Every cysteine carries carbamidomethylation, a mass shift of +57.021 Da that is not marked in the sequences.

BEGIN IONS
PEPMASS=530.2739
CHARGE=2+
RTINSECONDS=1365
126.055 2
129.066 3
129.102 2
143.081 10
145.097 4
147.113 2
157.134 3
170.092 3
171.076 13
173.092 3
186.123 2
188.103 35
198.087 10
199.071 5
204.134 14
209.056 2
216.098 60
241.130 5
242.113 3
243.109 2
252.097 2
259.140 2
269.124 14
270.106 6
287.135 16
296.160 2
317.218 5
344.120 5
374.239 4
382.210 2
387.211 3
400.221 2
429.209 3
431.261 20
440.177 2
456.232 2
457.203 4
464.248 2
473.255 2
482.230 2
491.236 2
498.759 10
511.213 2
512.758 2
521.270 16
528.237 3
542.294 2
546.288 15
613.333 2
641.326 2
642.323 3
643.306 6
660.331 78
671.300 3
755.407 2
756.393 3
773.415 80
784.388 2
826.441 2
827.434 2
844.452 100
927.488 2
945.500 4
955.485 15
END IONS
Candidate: NTAINDGGIGK - 0.99
Elemental formula: C43H74N14O17 | Calculated monoisotopic mass: 1058.5356 Da | Share of listed intensity explained: 83% | Backbone bonds with an ion: 10 of 10 | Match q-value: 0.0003
Assigned peaks: 147.113 [y1+]; 204.134 [y2+]; 317.218 [y3+]; 374.239 [y4+]; 431.261 [y5+]; 546.288 [y6+]; 660.331 [y7+]; 773.415 [y8+]; 387.211 [y8++]; 844.452 [y9+]; 945.500 [y10+]; 473.255 [y10++]; 216.098 [b2+]; 287.135 [b3+]; 400.221 [b4+]; 129.102 [y1-H2O+]; 186.123 [y2-H2O+]; 642.323 [y7-H2O+]; 643.306 [y7-NH3+]; 755.407 [y8-H2O+]; 756.393 [y8-NH3+]; 826.441 [y9-H2O+]; 827.434 [y9-NH3+]; 927.488 [y10-H2O+]; 464.248 [y10-H2O++]; 198.087 [b2-H2O+]; 199.071 [b2-NH3+]; 269.124 [b3-H2O+]; 270.106 [b3-NH3+]; 382.210 [b4-H2O+]; 188.103 [a2+]; 259.140 [a3+]; 521.270 [p-H2O++]; 145.097 [internal TA-CO]; 173.092 [internal TA]; 344.120 [internal NDGG]

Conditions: Digestion was done with trypsin. Instrument: LTQ Orbitrap Elite; fragmentation: HCD.